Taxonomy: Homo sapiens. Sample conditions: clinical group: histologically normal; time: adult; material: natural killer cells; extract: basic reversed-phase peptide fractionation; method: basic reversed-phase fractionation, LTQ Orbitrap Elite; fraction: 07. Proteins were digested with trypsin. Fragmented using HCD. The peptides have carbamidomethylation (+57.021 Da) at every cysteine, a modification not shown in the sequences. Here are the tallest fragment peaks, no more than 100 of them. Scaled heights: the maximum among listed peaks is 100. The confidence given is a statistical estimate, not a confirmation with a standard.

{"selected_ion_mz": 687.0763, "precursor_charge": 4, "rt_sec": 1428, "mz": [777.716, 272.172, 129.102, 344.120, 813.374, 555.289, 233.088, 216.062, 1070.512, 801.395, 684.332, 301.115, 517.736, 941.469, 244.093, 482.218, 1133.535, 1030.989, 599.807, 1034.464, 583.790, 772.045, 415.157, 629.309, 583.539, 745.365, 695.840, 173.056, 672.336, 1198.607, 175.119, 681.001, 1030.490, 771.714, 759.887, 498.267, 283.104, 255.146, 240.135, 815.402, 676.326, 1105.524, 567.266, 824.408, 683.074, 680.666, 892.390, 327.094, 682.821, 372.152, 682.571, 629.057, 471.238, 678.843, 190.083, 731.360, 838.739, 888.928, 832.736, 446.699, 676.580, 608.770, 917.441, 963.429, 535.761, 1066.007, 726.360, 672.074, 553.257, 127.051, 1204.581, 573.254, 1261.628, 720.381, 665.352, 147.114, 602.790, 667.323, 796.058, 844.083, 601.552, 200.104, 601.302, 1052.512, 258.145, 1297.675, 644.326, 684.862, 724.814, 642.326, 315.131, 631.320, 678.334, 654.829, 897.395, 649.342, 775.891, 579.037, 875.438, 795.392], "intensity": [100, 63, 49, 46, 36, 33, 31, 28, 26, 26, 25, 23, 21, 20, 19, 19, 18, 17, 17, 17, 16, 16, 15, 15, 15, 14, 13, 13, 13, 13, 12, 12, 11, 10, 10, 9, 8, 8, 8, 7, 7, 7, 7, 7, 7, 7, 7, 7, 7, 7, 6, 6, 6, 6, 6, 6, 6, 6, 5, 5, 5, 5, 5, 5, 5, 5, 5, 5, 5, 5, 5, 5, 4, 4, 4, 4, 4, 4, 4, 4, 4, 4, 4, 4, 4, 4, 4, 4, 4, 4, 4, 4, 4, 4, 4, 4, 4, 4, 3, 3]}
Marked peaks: 175.119 [y1+], 200.104 [int. QA], 216.062 [b2+], 240.135 [int. KE-H2O], 244.093 [int. DQ], 255.146 [y2-NH3+], 258.145 [int. KE], 272.172 [y2+], 315.131 [int. DQA], 327.094 [b3-NH3+], 344.120 [b3+], 415.157 [b4+], 471.238 [y8++], 498.267 [y4+], 535.761 [y9++], 555.289 [y5+], 599.807 [y10++], 601.302 [y22++++], 601.552 [y22++++ isotope], 642.326 [y17+++], 649.342 [y11++], 680.666 [y18+++], 681.001 [y18+++ isotope], 682.571 [p-H2O++++], 682.821 [p-NH3++++], 683.074 [p-NH3++++ isotope], 684.332 [y6+], 684.862 [y12++], 720.381 [y13++], 724.814 [b14++], 726.360 [y19+++], 745.365 [y20+++], 775.891 [y14-H2O++], 777.716 [y21+++], 801.395 [y22+++], 813.374 [y7+], 844.083 [y23+++], 941.469 [y8+], 1070.512 [y9+], 1198.607 [y10+], 1297.675 [y11+]
Proposed sequence: [Carbamyl]-GDQAPGHDREAEAAVKEKEEGPEPR (confident, 99%)
Modifications: carbamylation on the N-terminus; Elemental formula: C112H177N37O44; Theoretical neutral mass: 2744.2750 Da; Share of listed intensity explained: 54%; Bond coverage: 19 of 24; From protein: Synaptotagmin-like protein 1 (SYTL1, Q8IYJ3); Observed mass: 2744.276 Da; Order not shown by the fragments: G1-D2, R9-E12, P22-E23